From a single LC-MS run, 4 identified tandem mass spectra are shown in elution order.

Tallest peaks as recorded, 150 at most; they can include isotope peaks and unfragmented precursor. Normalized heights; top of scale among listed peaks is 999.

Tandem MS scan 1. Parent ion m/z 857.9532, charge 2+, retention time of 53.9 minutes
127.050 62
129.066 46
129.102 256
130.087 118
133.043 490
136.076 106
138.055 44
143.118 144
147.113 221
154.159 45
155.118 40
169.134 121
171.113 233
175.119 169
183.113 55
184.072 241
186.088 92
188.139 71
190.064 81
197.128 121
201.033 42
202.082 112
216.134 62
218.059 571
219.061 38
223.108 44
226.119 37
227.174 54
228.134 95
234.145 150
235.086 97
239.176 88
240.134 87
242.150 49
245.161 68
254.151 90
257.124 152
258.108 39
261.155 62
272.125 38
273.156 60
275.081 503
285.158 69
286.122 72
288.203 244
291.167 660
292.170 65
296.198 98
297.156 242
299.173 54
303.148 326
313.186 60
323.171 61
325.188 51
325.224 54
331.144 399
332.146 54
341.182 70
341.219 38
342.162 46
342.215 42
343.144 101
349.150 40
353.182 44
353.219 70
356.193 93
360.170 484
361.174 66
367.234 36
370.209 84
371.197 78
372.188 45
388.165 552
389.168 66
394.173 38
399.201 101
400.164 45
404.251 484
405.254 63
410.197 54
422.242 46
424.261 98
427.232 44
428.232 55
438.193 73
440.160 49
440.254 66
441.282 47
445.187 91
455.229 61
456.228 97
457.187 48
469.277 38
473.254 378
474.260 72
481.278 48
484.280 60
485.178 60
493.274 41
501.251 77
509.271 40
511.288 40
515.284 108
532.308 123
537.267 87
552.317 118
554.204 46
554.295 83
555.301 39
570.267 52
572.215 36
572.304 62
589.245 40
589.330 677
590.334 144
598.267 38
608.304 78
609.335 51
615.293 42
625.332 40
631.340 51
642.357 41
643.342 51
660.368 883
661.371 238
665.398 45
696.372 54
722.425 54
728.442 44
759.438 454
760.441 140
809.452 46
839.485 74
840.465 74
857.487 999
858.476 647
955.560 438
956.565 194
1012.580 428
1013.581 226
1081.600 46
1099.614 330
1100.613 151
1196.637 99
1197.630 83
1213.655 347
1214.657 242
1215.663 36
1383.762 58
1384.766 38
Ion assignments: {"129.066": "int(AG)", "129.102": "y1-H2O", "130.087": "y1-NH3", "133.043": "imm. C(cam)", "143.118": "a2", "147.113": "y1", "169.134": "int(PV-CO)", "171.113": "b2", "184.072": "int(NS-H2O)", "186.088": "int(GQ)", "190.064": "int(GC[+57.0215]-CO)", "197.128": "int(PV)", "202.082": "int(NS)", "216.134": "y2-H2O", "218.059": "int(GC[+57.0215])", "219.061": "int(GC[+57.0215]) 13C", "228.134": "int(IN)", "234.145": "y2", "242.150": "int(QI)", "254.151": "int(GPV)", "257.124": "int(AGQ)", "273.156": "y3-H2O", "275.081": "int(GC[+57.0215]G)", "285.158": "int(GIN)", "291.167": "y3", "292.170": "y3 13C", "296.198": "int(PVV)", "299.173": "int(GQI)", "303.148": "a3", "331.144": "b3", "332.146": "b3 13C", "341.182": "int(SGPV)", "353.219": "int(GPVV)", "356.193": "int(VAGQ)", "360.170": "a4", "361.174": "a4 13C", "367.234": "int(PVVA)", "370.209": "int(AGQI)", "372.188": "int(GINS)", "388.165": "b4", "389.168": "b4 13C", "404.251": "y4", "405.254": "y4 13C", "445.187": "int(C[+57.0215]GIN)", "469.277": "y10-H2O++", "473.254": "a5", "474.260": "a5 13C", "501.251": "b5", "515.284": "y5-NH3", "532.308": "y5", "552.317": "int(PVVAGQ)", "572.304": "y6-NH3", "589.330": "y6", "590.334": "y6 13C", "598.267": "b6-NH3", "615.293": "b6", "642.357": "y7-H2O", "643.342": "y7-NH3", "660.368": "y7", "661.371": "y7 13C", "759.438": "y8", "760.441": "y8 13C", "955.560": "y10", "956.565": "y10 13C", "1012.580": "y11", "1013.581": "y11 13C", "1081.600": "y12-H2O", "1099.614": "y12", "1100.613": "y12 13C", "1196.637": "y13-NH3", "1197.630": "y13-NH3 13C", "1213.655": "y13", "1214.657": "y13 13C", "1215.663": "y13 13C2", "1383.762": "y15", "1384.766": "y15 13C"}
Top hit: IGC[+57.0215]GINSGPVVAGQIGSK at M+1
Confidence: 99%
Not ruled out: none found
Mods: carbamidomethylation on C3
Formula: C72H124N22O24S
Share of listed intensity explained: 70%
Bond coverage: 15 of 17
From protein: Adenylate cyclase, putative (TDE_1986, Q73L79)

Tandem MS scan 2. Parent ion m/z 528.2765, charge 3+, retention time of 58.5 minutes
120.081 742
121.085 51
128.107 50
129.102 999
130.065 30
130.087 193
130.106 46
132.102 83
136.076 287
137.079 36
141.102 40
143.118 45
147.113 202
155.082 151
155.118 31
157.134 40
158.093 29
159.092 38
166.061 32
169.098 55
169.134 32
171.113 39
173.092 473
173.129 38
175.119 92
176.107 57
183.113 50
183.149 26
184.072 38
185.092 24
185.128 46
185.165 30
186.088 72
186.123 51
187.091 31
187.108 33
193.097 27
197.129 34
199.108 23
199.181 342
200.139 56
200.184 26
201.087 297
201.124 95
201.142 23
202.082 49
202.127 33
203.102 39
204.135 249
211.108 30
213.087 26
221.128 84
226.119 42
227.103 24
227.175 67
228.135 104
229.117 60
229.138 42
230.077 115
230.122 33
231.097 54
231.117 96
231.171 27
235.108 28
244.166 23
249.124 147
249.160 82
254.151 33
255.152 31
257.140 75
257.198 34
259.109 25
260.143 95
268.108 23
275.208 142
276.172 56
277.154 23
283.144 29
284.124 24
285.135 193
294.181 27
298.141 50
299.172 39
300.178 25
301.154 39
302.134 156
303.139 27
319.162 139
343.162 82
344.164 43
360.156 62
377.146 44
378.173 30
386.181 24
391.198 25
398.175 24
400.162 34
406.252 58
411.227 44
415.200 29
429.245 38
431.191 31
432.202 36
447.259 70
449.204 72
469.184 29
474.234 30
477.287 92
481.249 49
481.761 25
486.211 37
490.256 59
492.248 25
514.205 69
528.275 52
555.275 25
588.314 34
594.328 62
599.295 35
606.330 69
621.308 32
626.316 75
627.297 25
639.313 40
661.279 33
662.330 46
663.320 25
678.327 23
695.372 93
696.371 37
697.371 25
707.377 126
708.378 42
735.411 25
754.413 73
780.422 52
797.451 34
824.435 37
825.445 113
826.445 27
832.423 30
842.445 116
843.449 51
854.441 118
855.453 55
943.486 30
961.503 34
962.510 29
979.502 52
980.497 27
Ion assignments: {"120.081": "imm. F", "121.085": "imm. F 13C", "129.102": "y1-H2O", "130.087": "y1-NH3", "130.106": "y1-H2O 13C", "147.113": "y1", "186.123": "y2-H2O", "187.108": "y2-NH3", "199.181": "a2", "200.184": "a2 13C", "204.135": "y2", "227.175": "b2", "301.154": "y3-H2O", "302.134": "y3-NH3", "303.139": "y3-NH3 13C", "319.162": "y3", "343.162": "int(IND)", "344.164": "int(IND) 13C", "377.146": "int(NDF)", "386.181": "int(HFT)", "391.198": "int(FKD)", "400.162": "int(DFH)", "429.245": "y4-H2O", "432.202": "int(FHF)", "447.259": "y4", "481.249": "y8-H2O++", "490.256": "y8++", "492.248": "int(TFKD)", "514.205": "int(NDFH)", "555.275": "y9-NH3++", "594.328": "y5", "621.308": "y10++", "678.327": "y11++", "695.372": "y6", "696.371": "y6 13C", "697.371": "y6 13C2", "824.435": "y7-H2O", "825.445": "y7-H2O 13C", "826.445": "y7-H2O 13C2", "842.445": "y7", "843.449": "y7 13C", "961.503": "y8-H2O", "962.510": "y8-H2O 13C", "979.502": "y8", "980.497": "y8 13C"}
Top hit: IINDFHFTFKDGK at M+1
Confidence: 99%
Not ruled out: none found
Mods: none
Formula: C75H108N18O20
Share of listed intensity explained: 43%
Bond coverage: 10 of 12
From protein: Aminopeptidase (TDE_2337, Q73K83)

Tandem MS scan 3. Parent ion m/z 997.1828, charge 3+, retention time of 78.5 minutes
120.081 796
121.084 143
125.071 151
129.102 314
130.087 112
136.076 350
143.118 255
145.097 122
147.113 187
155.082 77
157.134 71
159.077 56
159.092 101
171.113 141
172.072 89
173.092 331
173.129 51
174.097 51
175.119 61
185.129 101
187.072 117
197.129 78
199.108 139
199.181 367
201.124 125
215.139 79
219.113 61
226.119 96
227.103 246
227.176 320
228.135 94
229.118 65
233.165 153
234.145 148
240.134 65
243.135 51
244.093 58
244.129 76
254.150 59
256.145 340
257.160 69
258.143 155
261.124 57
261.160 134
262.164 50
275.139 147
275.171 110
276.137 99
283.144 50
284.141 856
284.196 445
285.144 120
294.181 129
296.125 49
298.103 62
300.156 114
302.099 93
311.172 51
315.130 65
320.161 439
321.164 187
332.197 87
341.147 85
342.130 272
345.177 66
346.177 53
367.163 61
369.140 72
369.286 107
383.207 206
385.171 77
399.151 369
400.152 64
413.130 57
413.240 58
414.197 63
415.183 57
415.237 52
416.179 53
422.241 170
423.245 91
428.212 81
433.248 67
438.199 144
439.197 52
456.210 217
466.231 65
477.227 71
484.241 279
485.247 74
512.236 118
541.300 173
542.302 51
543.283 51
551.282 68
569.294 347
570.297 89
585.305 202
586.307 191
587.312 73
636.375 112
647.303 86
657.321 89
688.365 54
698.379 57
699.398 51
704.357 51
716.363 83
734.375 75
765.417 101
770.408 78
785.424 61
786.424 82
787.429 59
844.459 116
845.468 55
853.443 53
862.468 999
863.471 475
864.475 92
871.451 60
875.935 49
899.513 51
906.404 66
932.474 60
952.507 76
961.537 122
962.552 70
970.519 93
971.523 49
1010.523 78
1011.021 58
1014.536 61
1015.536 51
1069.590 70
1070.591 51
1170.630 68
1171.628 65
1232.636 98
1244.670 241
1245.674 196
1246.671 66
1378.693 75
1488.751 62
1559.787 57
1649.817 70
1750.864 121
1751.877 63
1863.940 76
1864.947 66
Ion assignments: {"120.081": "imm. F", "121.084": "imm. F 13C", "129.102": "y1-H2O", "130.087": "y1-NH3", "136.076": "imm. Y", "147.113": "y1", "157.134": "a2", "159.092": "imm. W", "185.129": "b2", "294.181": "y2", "300.156": "b3", "302.099": "int(ADD)", "320.161": "b6-H2O++", "332.197": "int(AIF)", "342.130": "int(PED)", "383.207": "int(PWV)", "385.171": "int(PEGT)", "399.151": "int(PEDG)", "400.152": "int(PEDG) 13C", "415.183": "b4", "433.248": "int(TAIF)", "456.210": "int(PEGTA)", "512.236": "int(PEDGI)", "543.283": "b5", "569.294": "int(PEGTAI)", "570.297": "int(PEGTAI) 13C", "636.375": "y6", "657.321": "b6", "765.417": "y7", "770.408": "b7", "844.459": "y8-H2O", "845.468": "y8-H2O 13C", "853.443": "b8-H2O", "862.468": "y8", "863.471": "y8 13C", "864.475": "y8 13C2", "871.451": "b8", "952.507": "b9-H2O", "961.537": "y9", "970.519": "b9", "971.523": "b9 13C", "1069.590": "b10", "1070.591": "b10 13C", "1244.670": "y11", "1245.674": "y11 13C", "1246.671": "y11 13C2"}
Top hit: LADDKNLTVVYPEDGIPWVPEGTAIFK at M+2
Confidence: 90%
Not ruled out: none found
Mods: none
Formula: C139H211N31O42
Share of listed intensity explained: 42%
Bond coverage: 16 of 26
From protein: ABC transporter, periplasmic substrate-binding protein (TDE_0386, Q73QQ7)

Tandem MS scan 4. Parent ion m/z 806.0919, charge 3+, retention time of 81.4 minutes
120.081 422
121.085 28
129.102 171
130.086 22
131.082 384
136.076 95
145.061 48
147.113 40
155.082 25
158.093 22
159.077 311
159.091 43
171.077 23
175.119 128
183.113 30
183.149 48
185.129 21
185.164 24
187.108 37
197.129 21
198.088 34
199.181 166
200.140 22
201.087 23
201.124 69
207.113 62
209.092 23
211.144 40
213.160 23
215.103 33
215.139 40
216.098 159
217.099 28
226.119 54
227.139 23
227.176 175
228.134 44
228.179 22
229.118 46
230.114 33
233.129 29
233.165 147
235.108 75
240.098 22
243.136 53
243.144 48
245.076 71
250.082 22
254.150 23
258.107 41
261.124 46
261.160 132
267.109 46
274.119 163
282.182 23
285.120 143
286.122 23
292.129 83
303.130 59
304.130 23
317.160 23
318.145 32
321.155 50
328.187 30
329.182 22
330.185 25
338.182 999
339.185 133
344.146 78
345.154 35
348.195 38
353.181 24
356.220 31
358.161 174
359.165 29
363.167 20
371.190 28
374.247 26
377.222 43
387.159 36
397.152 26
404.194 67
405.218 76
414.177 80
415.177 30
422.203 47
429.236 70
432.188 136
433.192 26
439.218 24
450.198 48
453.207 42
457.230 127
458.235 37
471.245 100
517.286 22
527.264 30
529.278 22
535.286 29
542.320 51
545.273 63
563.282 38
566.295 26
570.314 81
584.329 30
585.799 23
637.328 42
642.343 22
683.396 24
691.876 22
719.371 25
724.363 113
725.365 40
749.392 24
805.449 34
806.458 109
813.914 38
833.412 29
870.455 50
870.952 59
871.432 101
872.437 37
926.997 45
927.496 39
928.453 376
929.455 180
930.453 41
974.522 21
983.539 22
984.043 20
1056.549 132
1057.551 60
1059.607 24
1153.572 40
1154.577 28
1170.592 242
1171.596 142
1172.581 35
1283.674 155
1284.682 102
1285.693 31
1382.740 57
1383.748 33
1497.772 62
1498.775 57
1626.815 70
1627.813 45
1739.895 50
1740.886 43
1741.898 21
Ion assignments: {"120.081": "imm. F", "121.085": "imm. F 13C", "131.082": "a2", "136.076": "imm. Y", "145.061": "int(GS)", "158.093": "y1-NH3", "159.077": "b2", "175.119": "y1", "185.129": "int(AL)", "185.164": "int(VI-CO)", "187.108": "int(DV-CO)", "198.088": "b3-H2O", "199.181": "int(II-CO)", "200.140": "int(IN-CO)", "201.124": "int(LD-CO)", "207.113": "int(SF-CO)", "213.160": "int(VI)", "215.103": "int(DV)", "215.139": "int(LE-CO)", "216.098": "b3", "217.099": "int(SF-H2O)", "227.176": "int(II)", "228.134": "int(IN)", "228.179": "int(II) 13C", "229.118": "int(LD)", "233.165": "int(FI-CO)", "235.108": "int(SF)", "243.136": "int(LE)", "243.144": "int(NK)", "245.076": "int(ED)", "261.160": "int(FI)", "274.119": "int(GSF-H2O)", "285.120": "b4-H2O", "286.122": "b4-H2O 13C", "292.129": "int(GSF)", "303.130": "b4", "321.155": "y2-NH3", "328.187": "int(DVI)", "338.182": "y2", "339.185": "y2 13C", "344.146": "int(EDV)", "348.195": "int(SFI)", "356.220": "int(ILE)", "358.161": "int(LED)", "359.165": "int(LED) 13C", "363.167": "int(AGSF)", "374.247": "int(FII)", "422.203": "a5", "432.188": "b5-H2O", "433.192": "b5-H2O 13C", "450.198": "b5", "453.207": "y3", "457.230": "int(LEDV)", "458.235": "int(LEDV) 13C", "471.245": "int(ILED)", "535.286": "a6", "545.273": "b6-H2O", "563.282": "b6", "566.295": "y4", "585.799": "y10++", "637.328": "y5", "642.343": "y11++", "691.876": "y12++", "724.363": "y6", "725.365": "y6 13C", "749.392": "y13++", "813.914": "y14++", "870.455": "y15++", "870.952": "y15++ 13C", "871.432": "y7", "872.437": "y7 13C", "926.997": "y16++", "927.496": "y16++ 13C", "928.453": "y8", "929.455": "y8 13C", "930.453": "y8 13C2", "974.522": "y17-H2O++", "983.539": "y17++", "984.043": "y17++ 13C", "1056.549": "y9", "1057.551": "y9 13C", "1153.572": "y10-NH3", "1154.577": "y10-NH3 13C", "1170.592": "y10", "1171.596": "y10 13C", "1283.674": "y11", "1284.682": "y11 13C", "1285.693": "y11 13C2", "1382.740": "y12", "1383.748": "y12 13C", "1497.772": "y13", "1498.775": "y13 13C", "1626.815": "y14", "1627.813": "y14 13C", "1739.895": "y15", "1740.886": "y15 13C", "1741.898": "y15 13C2"}
Top hit: SAGSFIILEDVINKGFSALDYR at M+1
Confidence: 99%
Not ruled out: none found
Mods: none
Formula: C110H171N27O34
Share of listed intensity explained: 80%
Bond coverage: 20 of 21
From protein: Cysteine--tRNA ligase (cysS, Q73RJ6)

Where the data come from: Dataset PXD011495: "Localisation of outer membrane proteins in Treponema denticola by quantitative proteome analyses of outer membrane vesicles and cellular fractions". The sample material stems from Treponema denticola ATCC 35405. Peptides were generated by digestion with trypsin. These are HCD spectra acquired on Q Exactive.